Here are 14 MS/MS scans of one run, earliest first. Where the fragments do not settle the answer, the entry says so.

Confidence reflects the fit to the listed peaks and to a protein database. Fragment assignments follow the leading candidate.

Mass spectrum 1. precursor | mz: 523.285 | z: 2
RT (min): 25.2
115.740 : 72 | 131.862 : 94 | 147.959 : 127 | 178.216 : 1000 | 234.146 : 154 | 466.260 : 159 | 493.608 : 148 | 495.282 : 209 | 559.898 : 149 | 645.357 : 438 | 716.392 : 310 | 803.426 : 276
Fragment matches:
ion	m/z
y7	645.357
y8	716.392
y9	803.426
Candidate sequences:
1) K[GG]SAPSTGGVK: 90%

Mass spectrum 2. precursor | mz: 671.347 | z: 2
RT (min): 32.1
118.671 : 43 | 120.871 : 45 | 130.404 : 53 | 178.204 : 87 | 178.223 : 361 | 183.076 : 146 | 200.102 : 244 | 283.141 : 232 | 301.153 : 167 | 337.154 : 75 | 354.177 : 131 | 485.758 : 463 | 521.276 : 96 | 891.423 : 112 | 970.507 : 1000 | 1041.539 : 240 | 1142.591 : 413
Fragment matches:
ion	m/z
y7	970.507
y7^2	485.758
y8	1041.539
y8^2	521.276
y9	1142.591
b2	200.102
b3	301.153
b2-NH3	183.076
b3-H2O	283.141
b4-H2O	354.177
Candidate sequences:
1) AQTAPNK[GG]DVQR: 90%

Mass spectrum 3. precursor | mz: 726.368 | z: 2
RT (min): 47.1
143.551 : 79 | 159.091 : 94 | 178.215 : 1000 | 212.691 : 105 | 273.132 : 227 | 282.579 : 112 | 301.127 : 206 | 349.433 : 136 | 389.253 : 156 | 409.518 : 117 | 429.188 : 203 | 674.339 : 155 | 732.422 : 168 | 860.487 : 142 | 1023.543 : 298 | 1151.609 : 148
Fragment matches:
ion	m/z
y2	389.253
y5	732.422
y6	860.487
y7	1023.543
y8	1151.609
b2	301.127
b3	429.188
a2	273.132
imm(W)	159.091
Candidate sequences:
1) NWQYQETIK[GG]K: 80%
2) NWQYQETIKK[GG]: 20%
The fragments leave the site open.

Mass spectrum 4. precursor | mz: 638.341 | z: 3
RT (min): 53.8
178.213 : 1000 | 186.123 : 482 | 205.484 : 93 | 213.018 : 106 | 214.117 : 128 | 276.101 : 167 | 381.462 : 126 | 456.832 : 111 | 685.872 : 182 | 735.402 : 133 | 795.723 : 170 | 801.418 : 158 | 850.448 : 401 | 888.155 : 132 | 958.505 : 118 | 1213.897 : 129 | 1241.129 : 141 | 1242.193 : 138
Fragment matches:
ion	m/z
y7	958.505
y11^2	685.872
y12^2	735.402
y14^2	850.448
b2	214.117
a2	186.123
Candidate sequences:
1) NVVMVNQGLTK[GG]HMTVK: 80%
2) NVVMVNQGLTKHMTVK[GG]: 5%
The fragments leave the site open.

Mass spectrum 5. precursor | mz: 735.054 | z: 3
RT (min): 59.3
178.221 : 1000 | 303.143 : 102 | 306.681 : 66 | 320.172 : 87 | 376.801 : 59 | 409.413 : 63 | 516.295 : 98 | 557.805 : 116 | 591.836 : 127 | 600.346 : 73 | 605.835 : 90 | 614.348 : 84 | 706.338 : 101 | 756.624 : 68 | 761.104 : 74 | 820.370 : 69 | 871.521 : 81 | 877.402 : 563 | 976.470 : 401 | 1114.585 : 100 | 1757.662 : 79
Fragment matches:
ion	m/z
y6	706.338
y8	877.402
y9	976.470
b2	320.172
b4	516.295
b6	871.521
b8^2	557.805
b9^2	614.348
b2-NH3	303.143
b9-NH3^2	605.835
Candidate sequences:
1) YRPVK[GG]LNEIVGNEDTVSR: 90%

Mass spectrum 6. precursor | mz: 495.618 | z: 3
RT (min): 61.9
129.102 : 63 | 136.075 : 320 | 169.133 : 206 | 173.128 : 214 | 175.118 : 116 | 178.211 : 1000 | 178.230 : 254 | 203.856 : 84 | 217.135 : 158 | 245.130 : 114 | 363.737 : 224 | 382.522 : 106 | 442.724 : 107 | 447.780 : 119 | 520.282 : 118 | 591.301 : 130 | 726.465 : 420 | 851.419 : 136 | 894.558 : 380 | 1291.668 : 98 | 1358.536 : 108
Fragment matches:
ion	m/z
y1	175.118
y5	726.465
y5^2	363.737
y7	894.558
y7^2	447.780
b2	245.130
b5	591.301
a2	217.135
Candidate sequences:
1) LMAFQPAPK[GG]VIR: 90%

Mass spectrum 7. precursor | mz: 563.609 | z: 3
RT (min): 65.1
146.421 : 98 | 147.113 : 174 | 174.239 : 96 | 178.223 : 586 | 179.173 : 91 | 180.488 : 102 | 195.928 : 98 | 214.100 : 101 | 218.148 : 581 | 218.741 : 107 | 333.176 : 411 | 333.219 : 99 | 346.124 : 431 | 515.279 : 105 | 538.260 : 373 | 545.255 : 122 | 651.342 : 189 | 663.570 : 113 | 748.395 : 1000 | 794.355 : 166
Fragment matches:
ion	m/z
y4	538.260
y5	651.342
y6	748.395
b5	794.355
Candidate sequences:
1) YC[Carbamidomethyl]EK[GG]VFPLAEYR: 90%

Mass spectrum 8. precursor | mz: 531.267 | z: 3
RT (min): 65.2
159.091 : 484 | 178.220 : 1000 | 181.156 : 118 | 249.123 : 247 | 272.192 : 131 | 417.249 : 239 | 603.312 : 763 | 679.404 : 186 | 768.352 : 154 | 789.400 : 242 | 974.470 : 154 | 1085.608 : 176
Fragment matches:
ion	m/z
y3	417.249
y5	603.312
y6	789.400
y8	974.470
a2	249.123
imm(W)	159.091
Candidate sequences:
1) EFVK[GG]NAWADIER: 90%

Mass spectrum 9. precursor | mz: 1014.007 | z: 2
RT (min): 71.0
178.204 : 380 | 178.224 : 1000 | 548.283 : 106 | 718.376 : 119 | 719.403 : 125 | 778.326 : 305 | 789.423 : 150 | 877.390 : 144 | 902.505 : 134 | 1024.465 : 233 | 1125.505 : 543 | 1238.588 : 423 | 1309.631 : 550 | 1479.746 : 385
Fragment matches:
ion	m/z
y7	778.326
y8	877.390
y9	1024.465
y10	1125.505
y11	1238.588
y12	1309.631
y14	1479.746
b4	548.283
b6	718.376
b7	789.423
b8	902.505
Candidate sequences:
1) FGTK[GG]GLAITFVSDENDAK: 90%

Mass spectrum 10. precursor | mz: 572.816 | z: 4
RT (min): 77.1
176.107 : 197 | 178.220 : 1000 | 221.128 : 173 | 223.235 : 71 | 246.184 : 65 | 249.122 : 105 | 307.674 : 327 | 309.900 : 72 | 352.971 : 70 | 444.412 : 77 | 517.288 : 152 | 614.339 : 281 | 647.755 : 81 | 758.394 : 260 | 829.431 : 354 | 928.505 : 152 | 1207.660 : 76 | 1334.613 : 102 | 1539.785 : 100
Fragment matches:
ion	m/z
y4	517.288
y5	614.339
y5^2	307.674
y7	758.394
y8	829.431
y9	928.505
b2	249.122
a2	221.128
Candidate sequences:
1) FTGLSKEELLK[GG]VAGSPGWVR: 50%
2) FTGLSK[GG]EELLKVAGSPGWVR: 35%
The fragments leave the site open.

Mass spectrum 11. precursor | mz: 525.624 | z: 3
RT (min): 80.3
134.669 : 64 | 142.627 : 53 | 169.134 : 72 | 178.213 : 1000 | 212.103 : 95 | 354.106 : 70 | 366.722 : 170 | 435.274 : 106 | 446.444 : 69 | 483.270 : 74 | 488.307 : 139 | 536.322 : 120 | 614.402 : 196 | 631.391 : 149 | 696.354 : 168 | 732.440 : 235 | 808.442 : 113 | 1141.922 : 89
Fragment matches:
ion	m/z
y3	536.322
y5	732.440
y5^2	366.722
b7	696.354
Candidate sequences:
1) LGDPLEAFPVFK[GG]K: 70%
2) LGDPLEAFPVFKK[GG]: 20%
The fragments leave the site open.

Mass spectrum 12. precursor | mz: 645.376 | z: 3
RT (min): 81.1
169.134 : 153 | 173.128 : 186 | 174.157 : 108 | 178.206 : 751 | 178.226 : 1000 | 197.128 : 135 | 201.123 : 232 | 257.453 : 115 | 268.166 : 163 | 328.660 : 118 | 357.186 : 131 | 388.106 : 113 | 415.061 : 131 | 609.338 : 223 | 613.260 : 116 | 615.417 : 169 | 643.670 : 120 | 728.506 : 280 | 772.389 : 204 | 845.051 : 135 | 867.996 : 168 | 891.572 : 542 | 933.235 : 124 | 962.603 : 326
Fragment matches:
ion	m/z
y4	615.417
y5	728.506
y6	891.572
y7	962.603
b2	201.123
a2	173.128
int(PVA)	268.166
int(PVAVQN)	609.338
Candidate sequences:
1) LSPVAVQNYAYLK[GG]LLK: 75%
2) LSPVAVQNYAYLKLLK[GG]: 10%
The fragments leave the site open.

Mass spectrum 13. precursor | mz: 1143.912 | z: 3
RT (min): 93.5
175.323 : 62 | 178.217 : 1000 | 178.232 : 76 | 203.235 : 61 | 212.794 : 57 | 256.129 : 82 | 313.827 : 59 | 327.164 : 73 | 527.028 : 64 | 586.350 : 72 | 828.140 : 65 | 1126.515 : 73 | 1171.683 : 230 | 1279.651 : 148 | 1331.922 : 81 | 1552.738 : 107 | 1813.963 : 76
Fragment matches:
ion	m/z
y11	1171.683
y11^2	586.350
y22^2	1279.651
b3	256.129
b4	327.164
Candidate sequences:
1) [Acetyl]-AAAANSGSSLPLFDC[Carbamidomethyl]PTWAGK[GG]PPPGLHLDVVK: 60%

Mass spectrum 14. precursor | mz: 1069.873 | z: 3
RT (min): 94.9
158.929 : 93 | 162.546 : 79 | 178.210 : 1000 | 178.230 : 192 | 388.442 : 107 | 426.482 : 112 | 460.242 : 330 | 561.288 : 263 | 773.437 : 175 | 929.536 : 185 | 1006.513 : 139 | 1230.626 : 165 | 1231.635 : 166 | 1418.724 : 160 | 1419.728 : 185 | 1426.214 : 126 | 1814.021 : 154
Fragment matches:
ion	m/z
y4	460.242
y5	561.288
y7	773.437
y9	929.536
y11	1230.626
y13	1418.724
y11 M+1	1231.635
y13 M+1	1419.728
Candidate sequences:
1) K[GG]ILGQEGDASYLASEISTWDGVIVTPSEK: 60%

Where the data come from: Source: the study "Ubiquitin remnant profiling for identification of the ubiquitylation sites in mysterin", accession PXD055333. Taxonomy: Homo sapiens. HEK293T lysates trypsin-digested; K-ε-GG ubiquitin remnant peptides enriched (PTMScan kit); EASY-nLC 1200 C18 120-min gradient; Orbitrap Fusion Lumos DDA, HCD 30%. The sample: strain: HEK293T; material: cells; genotype: mysterin ATPase mutant (K2426A/K2775A) overexpression; extract: K-ε-GG ubiquitin remnant peptide enrichment. The digest was prepared with trypsin. The instrument was Orbitrap Fusion Lumos, and the fragmentation method was HCD.